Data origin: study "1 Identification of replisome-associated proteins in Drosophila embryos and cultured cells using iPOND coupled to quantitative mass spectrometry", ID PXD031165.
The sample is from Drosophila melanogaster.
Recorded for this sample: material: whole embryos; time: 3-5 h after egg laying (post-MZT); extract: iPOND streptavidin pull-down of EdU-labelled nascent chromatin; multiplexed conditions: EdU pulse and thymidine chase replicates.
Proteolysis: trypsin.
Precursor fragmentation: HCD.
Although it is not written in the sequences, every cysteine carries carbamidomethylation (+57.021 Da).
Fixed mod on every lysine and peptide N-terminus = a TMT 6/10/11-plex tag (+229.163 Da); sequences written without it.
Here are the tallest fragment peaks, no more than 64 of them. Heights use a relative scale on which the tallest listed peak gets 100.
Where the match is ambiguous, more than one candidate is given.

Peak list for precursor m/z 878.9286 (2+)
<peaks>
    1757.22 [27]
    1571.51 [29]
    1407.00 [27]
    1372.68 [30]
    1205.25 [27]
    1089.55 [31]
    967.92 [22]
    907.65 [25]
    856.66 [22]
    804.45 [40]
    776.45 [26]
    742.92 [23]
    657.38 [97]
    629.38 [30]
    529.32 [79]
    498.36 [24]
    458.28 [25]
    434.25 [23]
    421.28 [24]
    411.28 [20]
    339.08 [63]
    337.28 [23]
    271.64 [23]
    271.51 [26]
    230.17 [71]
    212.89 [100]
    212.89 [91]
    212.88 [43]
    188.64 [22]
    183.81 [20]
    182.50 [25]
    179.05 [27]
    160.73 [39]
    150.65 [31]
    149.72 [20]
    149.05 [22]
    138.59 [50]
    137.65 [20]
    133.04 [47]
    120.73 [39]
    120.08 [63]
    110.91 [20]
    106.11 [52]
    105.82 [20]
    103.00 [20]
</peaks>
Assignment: DLAQFSESVVICC
How sure: 0.99
Mods: only the fixed ones | Chemical formula: C72[13C]4H122N17[15N]O25S2 | Theoretical neutral mass: 1755.8374 Da | Intensity explained: 37% | Cleavages seen: 6 of 12 | Protein: Proliferating cell nuclear antigen (PCNA, P17917) | Location: 150-162 | Termini: one end was not made by the enzyme
Peak identities: Imm-F (120.08); Imm-C(cam) (133.04); y1 (179.05); cleaved tag (230.17); y2 (339.08); b2 (458.28); b3 (529.32); a4 (629.38); b4 (657.38); a5 (776.45); b5 (804.45); b8-H2O (1089.55)